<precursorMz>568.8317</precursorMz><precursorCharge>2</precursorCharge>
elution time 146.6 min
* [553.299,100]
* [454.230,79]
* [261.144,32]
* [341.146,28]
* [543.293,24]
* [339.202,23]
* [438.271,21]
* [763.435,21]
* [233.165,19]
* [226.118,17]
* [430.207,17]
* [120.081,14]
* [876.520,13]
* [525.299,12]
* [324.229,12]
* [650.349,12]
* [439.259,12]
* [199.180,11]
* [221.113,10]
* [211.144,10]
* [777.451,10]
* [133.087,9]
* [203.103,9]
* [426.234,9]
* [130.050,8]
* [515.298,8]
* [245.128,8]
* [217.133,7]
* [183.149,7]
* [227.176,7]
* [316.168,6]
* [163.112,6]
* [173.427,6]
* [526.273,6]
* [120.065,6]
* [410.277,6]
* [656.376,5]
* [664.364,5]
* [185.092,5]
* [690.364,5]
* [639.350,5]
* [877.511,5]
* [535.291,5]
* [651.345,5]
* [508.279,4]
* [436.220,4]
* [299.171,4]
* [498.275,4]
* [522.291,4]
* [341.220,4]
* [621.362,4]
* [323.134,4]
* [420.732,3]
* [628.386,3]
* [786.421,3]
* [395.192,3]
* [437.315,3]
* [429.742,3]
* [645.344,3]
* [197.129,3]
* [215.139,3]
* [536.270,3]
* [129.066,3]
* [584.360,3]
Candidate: DPQLVPILIE - very strong
Modified residues: none | Formula: C53H89N11O16 | Error: -0.0 ppm | Explained intensity: 62% | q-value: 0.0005 | Protein: Sterol-4-alpha-carboxylate 3-dehydrogenase, decarboxylating (NSDHL, Q15738) | Protein's organism: Homo sapiens | Specificity: one end was not made by the enzyme
Fragment assignments: 130.050 -> y1-H2O; 183.149 -> internal PI-CO; 185.092 -> a2; 197.129 -> internal VP; 199.180 -> internal IL-CO; 211.144 -> internal PI; 226.118 -> internal PQ; 227.176 -> internal IL; 261.144 -> y2; 323.134 -> b3-H2O; 324.229 -> internal PIL; 339.202 -> internal PQL; 341.146 -> b3; 341.220 -> internal QLV; 426.234 -> a4; 436.220 -> b4-H2O; 437.315 -> internal PILI; 438.271 -> internal PQLV; 454.230 -> b4; 535.291 -> b5-H2O; 536.270 -> b5-NH3; 553.299 -> b5; 584.360 -> y5; 650.349 -> b6; 763.435 -> b7; 876.520 -> b8

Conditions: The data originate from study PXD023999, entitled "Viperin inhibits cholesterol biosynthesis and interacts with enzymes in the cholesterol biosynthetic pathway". Material from Homo sapiens was analysed. Experimental condition: strain: HEK293T; material: cells; genotype: 3x-FLAG-viperin overexpression; treatment: anti-FLAG pull-down; extract: anti-FLAG immunoprecipitation. Proteolysis: trypsin. MS instrument: Orbitrap Fusion | fragmentation: HCD.